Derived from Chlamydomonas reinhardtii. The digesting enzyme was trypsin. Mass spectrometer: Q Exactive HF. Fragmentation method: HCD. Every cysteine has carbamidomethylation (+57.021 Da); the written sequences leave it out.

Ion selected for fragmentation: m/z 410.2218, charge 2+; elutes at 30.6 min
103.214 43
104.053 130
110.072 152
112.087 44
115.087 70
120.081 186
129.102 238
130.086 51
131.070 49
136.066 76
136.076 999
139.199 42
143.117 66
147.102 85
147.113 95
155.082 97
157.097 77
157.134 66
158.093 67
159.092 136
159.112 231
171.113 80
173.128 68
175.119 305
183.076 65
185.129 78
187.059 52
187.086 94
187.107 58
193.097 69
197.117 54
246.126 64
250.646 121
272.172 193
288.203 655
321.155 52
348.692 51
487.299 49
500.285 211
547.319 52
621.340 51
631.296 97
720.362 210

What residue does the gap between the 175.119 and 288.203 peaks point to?
Observed difference: 113.084. Matching residue: leucine or isoleucine (L/I). Residue mass: 113.084.

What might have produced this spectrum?
VGYPDLR
Certainty: 95%

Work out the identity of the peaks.
y1 175.119 | y2 288.203 | y4 500.285 | y4^2+ 250.646 | y6 720.362 | b2 157.097 | y1-17 158.093 | a2 129.102 | imm R-17 112.087 | imm Y 136.076

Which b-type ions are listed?
b2.

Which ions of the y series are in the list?
y1, y2, y4 and y6.

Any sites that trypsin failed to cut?
No.

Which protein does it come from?
Uncharacterized protein (CHLRE_14g618776v5, A0A2K3CXV9), residues 103 to 109.